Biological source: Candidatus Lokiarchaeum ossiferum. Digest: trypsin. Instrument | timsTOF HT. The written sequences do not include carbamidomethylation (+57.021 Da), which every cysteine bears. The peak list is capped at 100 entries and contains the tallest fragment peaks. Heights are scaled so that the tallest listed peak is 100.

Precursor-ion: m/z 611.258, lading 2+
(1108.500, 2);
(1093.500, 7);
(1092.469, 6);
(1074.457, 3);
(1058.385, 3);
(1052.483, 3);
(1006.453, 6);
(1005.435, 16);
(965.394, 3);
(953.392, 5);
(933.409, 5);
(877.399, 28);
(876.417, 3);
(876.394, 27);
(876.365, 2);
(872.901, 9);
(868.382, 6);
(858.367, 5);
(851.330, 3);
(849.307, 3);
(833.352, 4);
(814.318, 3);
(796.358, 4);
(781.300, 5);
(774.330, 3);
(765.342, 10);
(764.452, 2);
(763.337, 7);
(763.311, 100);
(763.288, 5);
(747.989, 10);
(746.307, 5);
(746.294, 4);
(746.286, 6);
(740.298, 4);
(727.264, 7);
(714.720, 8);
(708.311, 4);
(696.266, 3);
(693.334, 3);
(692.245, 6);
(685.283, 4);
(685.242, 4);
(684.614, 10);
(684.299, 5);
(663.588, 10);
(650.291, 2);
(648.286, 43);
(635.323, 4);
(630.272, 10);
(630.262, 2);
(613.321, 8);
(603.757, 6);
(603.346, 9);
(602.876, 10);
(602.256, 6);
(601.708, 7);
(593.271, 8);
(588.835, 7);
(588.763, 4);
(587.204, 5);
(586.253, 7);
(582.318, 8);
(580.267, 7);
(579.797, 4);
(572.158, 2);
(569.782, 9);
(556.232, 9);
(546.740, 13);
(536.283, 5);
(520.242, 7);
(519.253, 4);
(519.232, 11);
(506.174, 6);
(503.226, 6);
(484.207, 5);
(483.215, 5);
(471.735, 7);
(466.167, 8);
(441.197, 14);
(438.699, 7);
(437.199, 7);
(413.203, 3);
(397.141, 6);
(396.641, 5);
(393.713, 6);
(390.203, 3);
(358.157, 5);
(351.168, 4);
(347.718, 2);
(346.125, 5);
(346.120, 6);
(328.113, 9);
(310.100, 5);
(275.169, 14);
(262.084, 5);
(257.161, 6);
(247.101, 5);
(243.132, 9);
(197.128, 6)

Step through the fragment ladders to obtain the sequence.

Taking the precursor at m/z 611.258 with its charge of 2+, we get a neutral mass of 1220.501 Da.

Here is the y series, read from the C-terminus and starting from water plus a proton (19.018):
y2 275.169: +256.151 = perhaps K + Q (order unknown)
y3 390.203: +115.034 = D
y4 519.232: +129.029 = E
y5 648.286: +129.054 = E
y6 763.311: +115.025 = D
y7 876.394: +113.083 = L/I
y8 1005.435: +129.041 = E
y9 1092.469: +87.034 = S
Gap from the last y ion to MH+: 129.04 = E

These singly charged ions give only part of the sequence: ESELDEED(256.151 Da). Mass does not tell L from I, so L stands for either.

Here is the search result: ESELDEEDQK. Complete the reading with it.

- QK: calculated 256.154, observed 256.151
Calculated mass 1220.504 Da; observed 1220.501 Da.

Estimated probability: 0.99
Peak assignments: 275.169 = y2, 390.203 = y3, 519.232 = y4, 648.286 = y5, 763.311 = y6, 876.394 = y7, 438.699 = y7++, 1005.435 = y8, 503.226 = y8++, 1092.469 = y9, 546.740 = y9++, 346.125 = b3, 257.161 = y2-H2O, 630.272 = y5-H2O, 746.286 = y6-NH3, 858.367 = y7-H2O, 1074.457 = y9-H2O, 328.113 = b3-H2O, 441.197 = b4-H2O, 556.232 = b5-H2O, 814.318 = b7-H2O, 1058.385 = b9-NH3, 602.256 = prec-H2O++, 243.132 = int EL, 877.399 = y7 13C